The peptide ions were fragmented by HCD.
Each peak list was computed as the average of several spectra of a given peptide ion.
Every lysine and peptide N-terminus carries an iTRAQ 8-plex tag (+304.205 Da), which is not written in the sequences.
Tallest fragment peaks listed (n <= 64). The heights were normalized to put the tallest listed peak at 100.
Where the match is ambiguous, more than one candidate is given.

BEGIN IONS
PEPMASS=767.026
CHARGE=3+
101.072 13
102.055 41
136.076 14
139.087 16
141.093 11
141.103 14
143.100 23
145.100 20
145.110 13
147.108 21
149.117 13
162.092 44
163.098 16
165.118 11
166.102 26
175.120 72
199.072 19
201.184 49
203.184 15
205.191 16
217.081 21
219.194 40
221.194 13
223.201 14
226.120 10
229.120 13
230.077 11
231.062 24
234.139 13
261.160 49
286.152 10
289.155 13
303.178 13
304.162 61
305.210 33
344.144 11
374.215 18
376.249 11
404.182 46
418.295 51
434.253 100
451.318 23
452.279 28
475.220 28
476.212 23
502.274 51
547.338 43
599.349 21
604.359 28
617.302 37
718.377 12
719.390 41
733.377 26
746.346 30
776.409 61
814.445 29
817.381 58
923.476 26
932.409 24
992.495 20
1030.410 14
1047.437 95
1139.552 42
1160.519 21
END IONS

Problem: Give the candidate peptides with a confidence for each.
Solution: {"EIGN(deam)GFSELN(deam)DAEDQAQR": 0.99}

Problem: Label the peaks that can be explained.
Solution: 101.072 (Imm-Q), 102.055 (Imm-E), 175.120 (y1), 199.072 (SE-H2O internal), 217.081 (SE internal), 229.120 (LN(deam) internal), 230.077 (GN(deam)G internal), 231.062 (N(deam)D internal), 286.152 (y2-NH3), 303.178 (y2), 305.210 (intact tag), 344.144 (LN(deam)D internal), 374.215 (y3), 434.253 (b1), 502.274 (y4), 547.338 (b2), 604.359 (b3), 617.302 (y5), 719.390 (b4), 746.346 (y6), 776.409 (b5), 817.381 (y7), 923.476 (b6), 932.409 (y8), 992.495 (b7-H2O), 1030.410 (y9-NH3), 1047.437 (y9), 1139.552 (b8), 1160.519 (y10)

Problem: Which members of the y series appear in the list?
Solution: y1, y2, y3, y4, y5, y6, y7, y8, y9 and y10.

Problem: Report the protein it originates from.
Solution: Lysine--tRNA ligase (lysS, P0A8N3), residues 422 to 439.